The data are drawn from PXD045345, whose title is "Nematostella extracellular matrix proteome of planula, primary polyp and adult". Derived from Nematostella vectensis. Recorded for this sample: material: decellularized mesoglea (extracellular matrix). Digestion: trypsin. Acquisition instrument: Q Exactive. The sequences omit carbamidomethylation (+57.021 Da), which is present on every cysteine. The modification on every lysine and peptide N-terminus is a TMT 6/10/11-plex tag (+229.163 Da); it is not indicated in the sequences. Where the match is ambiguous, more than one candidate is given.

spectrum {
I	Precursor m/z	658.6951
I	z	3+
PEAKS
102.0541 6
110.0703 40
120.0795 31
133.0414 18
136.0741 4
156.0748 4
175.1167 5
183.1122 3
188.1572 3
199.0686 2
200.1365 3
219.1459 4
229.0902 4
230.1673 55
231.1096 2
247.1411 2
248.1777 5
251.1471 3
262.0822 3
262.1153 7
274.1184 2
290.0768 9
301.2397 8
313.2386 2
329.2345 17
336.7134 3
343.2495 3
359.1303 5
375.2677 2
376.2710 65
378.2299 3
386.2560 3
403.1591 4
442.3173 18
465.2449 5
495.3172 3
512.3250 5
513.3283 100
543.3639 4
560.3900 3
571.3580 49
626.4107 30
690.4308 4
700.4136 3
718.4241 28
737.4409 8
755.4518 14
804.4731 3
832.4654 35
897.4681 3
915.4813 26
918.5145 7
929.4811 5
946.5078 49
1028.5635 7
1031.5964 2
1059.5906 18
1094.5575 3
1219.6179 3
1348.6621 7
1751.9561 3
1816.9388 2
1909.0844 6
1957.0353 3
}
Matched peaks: y1 +K at 376.2710, y2 +H at 513.3283, y3 +L at 626.4107, y4 +E at 755.4518, y4++ at 378.2299, y5 +C at 915.4813, y6 +L at 1028.5635, b1 +V at 329.2345, b2 +L at 442.3173, b3 +E at 571.3580, b4 +F at 718.4241, b5 +N at 832.4654, b6 +N at 946.5078, b7 +L at 1059.5906, b8 +C at 1219.6179, b9 +E at 1348.6621, y2-H2O at 495.3172, y4-H2O at 737.4409, y5-H2O at 897.4681, b4-H2O at 700.4136, b6-NH3 at 929.4811, a1 at 301.2397, a3 at 543.3639, a4 at 690.4308, a5 at 804.4731, a6 at 918.5145, a7 at 1031.5964, internal NN at 229.0902, internal LH at 251.1471, internal CE-CO at 262.0822, internal FN at 262.1153, internal LC at 274.1184, internal CE at 290.0768, internal LCE at 403.1591, imm. E at 102.0541, imm. H at 110.0703, imm. F at 120.0795, imm. C(cam) at 133.0414, intact tag at 230.1673
First choice: VLEFNNLCELHK
Confidence: 99%
Modifications: only the fixed ones
Molecular formula: C83[13C]8H146N20[15N]2O24S
Intensity explained: 89%
Bond coverage: 11 of 11
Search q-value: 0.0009
Specificity: one end was not made by the enzyme